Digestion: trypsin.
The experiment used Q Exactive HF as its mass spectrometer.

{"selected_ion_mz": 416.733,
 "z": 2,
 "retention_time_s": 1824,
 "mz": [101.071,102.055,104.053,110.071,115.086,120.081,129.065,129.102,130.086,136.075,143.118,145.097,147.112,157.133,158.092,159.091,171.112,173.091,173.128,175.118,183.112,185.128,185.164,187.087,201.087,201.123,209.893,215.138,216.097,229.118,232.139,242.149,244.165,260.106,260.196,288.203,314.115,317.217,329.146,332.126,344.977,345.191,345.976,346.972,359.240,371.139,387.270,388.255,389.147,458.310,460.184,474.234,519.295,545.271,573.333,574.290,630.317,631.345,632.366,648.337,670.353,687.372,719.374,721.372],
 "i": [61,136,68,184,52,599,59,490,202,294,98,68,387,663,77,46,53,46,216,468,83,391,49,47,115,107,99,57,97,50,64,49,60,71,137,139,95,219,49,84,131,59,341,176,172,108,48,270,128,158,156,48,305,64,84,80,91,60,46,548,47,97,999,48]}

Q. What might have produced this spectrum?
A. IAEMAGIK (prob. 99%)

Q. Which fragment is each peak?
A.
int(AG-CO): 101.07
imm(E): 102.06
imm(M): 104.05
int(AG): 129.07
y1-H2O: 129.10
y1-NH3: 130.09
int(GI-CO): 143.12
y1: 147.11
a2: 157.13
int(GI): 171.11
int(AE-CO): 173.09
b2: 185.13
int(AE): 201.09
int(AGI): 242.15
int(MAG): 260.11
y2: 260.20
int(AEM-H2O): 314.12
y3: 317.22
int(AEM): 332.13
y4: 388.26
int(EMAG): 389.15
y5: 519.30
y6: 648.34
y7: 719.37

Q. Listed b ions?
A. b2.

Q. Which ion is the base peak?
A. m/z 719.374 is identified as y7, representing the last 7 residues (AEMAGIK), charge 1+.

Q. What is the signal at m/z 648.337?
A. m/z 648.337: y6, the last 6 residues (EMAGIK), charge 1+.